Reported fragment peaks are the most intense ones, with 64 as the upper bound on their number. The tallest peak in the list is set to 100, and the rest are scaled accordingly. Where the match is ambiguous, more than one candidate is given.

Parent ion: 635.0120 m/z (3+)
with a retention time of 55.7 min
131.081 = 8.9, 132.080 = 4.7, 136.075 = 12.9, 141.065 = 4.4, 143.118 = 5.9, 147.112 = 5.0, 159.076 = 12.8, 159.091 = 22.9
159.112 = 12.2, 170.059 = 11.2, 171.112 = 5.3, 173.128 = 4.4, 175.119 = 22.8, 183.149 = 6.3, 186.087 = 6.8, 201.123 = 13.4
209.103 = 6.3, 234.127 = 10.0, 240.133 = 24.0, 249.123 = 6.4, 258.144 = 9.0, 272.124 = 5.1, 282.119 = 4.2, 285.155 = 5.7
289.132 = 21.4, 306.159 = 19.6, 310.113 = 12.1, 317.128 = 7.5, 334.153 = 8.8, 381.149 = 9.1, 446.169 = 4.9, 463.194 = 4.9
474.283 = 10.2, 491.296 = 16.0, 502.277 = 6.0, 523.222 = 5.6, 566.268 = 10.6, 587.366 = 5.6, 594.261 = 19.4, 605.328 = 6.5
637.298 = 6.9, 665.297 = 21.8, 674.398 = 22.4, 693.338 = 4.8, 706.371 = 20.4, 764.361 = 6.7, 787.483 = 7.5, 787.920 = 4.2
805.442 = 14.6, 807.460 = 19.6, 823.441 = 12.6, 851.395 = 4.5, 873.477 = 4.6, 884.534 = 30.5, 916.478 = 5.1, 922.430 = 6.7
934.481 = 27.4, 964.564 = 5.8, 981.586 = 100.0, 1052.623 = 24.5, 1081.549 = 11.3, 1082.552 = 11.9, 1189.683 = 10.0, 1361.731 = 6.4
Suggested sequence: ASVANVD[+57.0215]HAPPLSIWLR (0.70); else ASVANVDH[+57.0215]APPLSIWLR (0.20)
Observed mass: 1902.014 Da
Matched peaks (first sequence): y(1) = 175.119 | y(3) = 474.283 | y(4) = 587.366 | y(5) = 674.398 | y(6) = 787.483 | y(7) = 884.534 | y(8) = 981.586 | y(8)++ = 491.296 | y(9) = 1052.623 | y(10) = 1189.683 | y(11) = 1361.731 | y(13)++ = 787.920 | y(14)++ = 823.441 | b(2) = 159.076 | b(3) = 258.144 | b(8) = 851.395 | b(9) = 922.430 | y(8)-NH3 = 964.564 | b(2)-H2O = 141.065 | b(3)-H2O = 240.133 | b(14)-H2O++ = 706.371 | a(2) = 131.081 | internal VA-CO = 143.118 | internal VA = 171.112 | internal LS-CO = 173.128 | internal AN = 186.087 | internal LS = 201.123 | internal HA = 209.103 | internal VD[+57.0215] = 272.124 | internal D[+57.0215]H-CO = 282.119 | internal VAN = 285.155 | internal D[+57.0215]H = 310.113 | internal D[+57.0215]HA = 381.149 | internal NVD[+57.0215]H = 523.222 | immonium W = 159.091

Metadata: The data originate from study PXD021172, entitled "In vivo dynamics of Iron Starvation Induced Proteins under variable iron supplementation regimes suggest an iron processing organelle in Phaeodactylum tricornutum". The sample was sourced from Phaeodactylum tricornutum. The study follows the in vivo localisation of fluorescently tagged iron starvation induced proteins in the diatom Phaeodactylum tricornutum under different iron sources and iron status. A global proteomic analysis compared iron-deficient cells with iron-deficient cells exposed to the siderophore-analogue gallium-desferrichrome (Ga(III)-DFCH) to identify cellular responses to siderophores. Sample conditions: material: cells. Protease used: trypsin. Note that the instrument was Q Exactive Plus.